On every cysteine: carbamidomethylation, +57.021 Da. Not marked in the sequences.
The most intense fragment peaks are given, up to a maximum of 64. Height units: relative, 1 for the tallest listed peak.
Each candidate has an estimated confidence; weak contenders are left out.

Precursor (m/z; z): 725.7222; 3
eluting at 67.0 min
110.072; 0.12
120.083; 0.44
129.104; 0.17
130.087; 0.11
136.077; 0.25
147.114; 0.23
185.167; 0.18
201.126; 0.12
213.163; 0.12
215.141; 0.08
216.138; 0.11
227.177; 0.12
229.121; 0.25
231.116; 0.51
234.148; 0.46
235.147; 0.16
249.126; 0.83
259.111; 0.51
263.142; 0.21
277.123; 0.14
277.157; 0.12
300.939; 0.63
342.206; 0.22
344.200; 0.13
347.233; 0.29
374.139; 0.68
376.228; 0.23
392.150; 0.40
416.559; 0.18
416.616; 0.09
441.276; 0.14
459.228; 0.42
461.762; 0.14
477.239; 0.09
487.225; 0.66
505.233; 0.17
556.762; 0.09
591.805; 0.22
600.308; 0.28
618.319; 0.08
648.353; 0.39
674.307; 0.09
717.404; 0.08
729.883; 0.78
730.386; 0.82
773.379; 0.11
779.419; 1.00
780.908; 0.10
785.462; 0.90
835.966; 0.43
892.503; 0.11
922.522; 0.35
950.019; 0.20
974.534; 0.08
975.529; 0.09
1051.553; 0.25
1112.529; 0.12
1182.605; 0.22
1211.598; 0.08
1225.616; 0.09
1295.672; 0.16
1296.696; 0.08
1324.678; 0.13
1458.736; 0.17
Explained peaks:
y1: 147.114
y2: 234.148
y3: 347.233
y7: 785.462
y8: 922.522
y8++: 461.762
y9: 1051.553
y10: 1182.605
y10++: 591.805
y11++: 648.353
y12++: 729.883
y13++: 779.419
y14++: 835.966
y15++: 892.503
y16++: 950.019
b2: 277.123
b3: 392.150
b4: 505.233
b5: 618.319
y1-H2O: 129.104
y1-NH3: 130.087
y2-H2O: 216.138
y4-NH3++: 215.141
b2-H2O: 259.111
b3-H2O: 374.139
b4-H2O: 487.225
b5-H2O: 600.308
b8-H2O: 975.529
a2: 249.126
a4: 477.239
LV-CO internal: 185.167
LS internal: 201.126
LV internal: 213.163
LL internal: 227.177
DL internal: 229.121
VY-CO internal: 235.147
VY internal: 263.142
YL internal: 277.157
DLL internal: 342.206
LVY internal: 376.228
DLLV internal: 441.276
immonium H: 110.072
immonium F: 120.083
immonium Y: 136.077
y12++ isotope: 730.386
Leading candidate: EFDLLVYLMEHPNQVLSK
Match probability: 0.99
Mods: none; Matched intensity: 81%; Bond coverage: 13 of 17; From protein: Response regulator transcription factor (RAK27_11260, A0AAW9K4X4)

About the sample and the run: Digestion protease: trypsin. Fragmentation by HCD; spectra measured on Q Exactive HF-X.